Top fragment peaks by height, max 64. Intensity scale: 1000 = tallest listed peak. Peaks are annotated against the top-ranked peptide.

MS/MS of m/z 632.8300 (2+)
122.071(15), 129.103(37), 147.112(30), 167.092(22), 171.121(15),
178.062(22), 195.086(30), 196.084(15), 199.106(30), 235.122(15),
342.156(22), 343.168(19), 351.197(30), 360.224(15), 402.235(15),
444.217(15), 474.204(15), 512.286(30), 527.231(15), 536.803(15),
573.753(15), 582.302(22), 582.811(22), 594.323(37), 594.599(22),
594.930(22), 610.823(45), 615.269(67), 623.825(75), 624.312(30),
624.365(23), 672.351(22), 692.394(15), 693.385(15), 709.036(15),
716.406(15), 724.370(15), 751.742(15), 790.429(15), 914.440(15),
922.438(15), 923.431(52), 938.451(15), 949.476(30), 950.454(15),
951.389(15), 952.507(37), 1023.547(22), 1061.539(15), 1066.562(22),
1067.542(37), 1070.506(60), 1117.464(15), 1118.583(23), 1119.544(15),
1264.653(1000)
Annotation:
- y1 +K, 147.112
- y3 +FG, 351.197
- y9, 1066.562
- y10²⁺ +P, 582.302
- b2 +TP, 199.106
- b8, 914.440
- b9 +F, 1061.539
- p-H2O²⁺, 623.825
- p-NH3²⁺, 624.312
Best hit: TPTELRSEFGK
How sure: highly likely, 90%
Other candidates: none
Molecular formula: C55H89N15O19
Mass error: -0.4 ppm
Share of listed intensity explained: 12%
Bond coverage: 5 of 10
Observed mass: 1263.645 Da
Stretches of unproven order: T3-E8

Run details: Recorded for this sample: organism: Schwanniomyces etchellsii; strain: CECT 11406; material: yeast cells. The digestion used trypsin. Instrument used: TripleTOF 6600+.